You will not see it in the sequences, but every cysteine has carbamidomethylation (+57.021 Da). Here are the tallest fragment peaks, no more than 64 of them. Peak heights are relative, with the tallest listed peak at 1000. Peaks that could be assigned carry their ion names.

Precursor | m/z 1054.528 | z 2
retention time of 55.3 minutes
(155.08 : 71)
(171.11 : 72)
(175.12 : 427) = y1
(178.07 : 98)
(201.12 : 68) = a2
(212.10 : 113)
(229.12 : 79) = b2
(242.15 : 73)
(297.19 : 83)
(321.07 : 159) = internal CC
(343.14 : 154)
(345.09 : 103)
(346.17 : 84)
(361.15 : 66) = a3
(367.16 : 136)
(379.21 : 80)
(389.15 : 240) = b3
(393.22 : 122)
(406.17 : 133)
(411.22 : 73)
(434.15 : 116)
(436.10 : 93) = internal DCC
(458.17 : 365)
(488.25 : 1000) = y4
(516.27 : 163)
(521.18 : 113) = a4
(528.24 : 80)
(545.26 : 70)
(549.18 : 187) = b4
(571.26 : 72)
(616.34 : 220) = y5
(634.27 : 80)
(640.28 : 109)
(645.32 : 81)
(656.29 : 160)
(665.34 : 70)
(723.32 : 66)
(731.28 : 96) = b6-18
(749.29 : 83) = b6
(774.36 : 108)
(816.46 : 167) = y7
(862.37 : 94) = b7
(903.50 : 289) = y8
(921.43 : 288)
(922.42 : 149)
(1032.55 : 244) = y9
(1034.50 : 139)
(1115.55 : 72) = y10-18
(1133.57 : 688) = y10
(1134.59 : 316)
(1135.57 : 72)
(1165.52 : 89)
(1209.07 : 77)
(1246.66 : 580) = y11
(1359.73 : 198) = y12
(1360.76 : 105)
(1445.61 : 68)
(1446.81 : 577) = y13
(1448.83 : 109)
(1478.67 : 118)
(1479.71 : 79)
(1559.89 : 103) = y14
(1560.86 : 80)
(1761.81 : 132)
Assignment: LDCCISLLTESSLKPTDR, 0.99
Mods: only the fixed ones
Elemental formula: C87H150N24O32S2
Share of listed intensity explained: 55%
Bond coverage: 13 of 17
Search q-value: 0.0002
Specificity: one end was not made by the enzyme

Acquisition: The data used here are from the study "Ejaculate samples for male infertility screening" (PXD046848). Sample from Homo sapiens. Sample conditions: material: whole ejaculate; clinical group: healthy normozoospermic fertile. The sample was digested using trypsin. The experiment used Q Exactive HF as its mass spectrometer.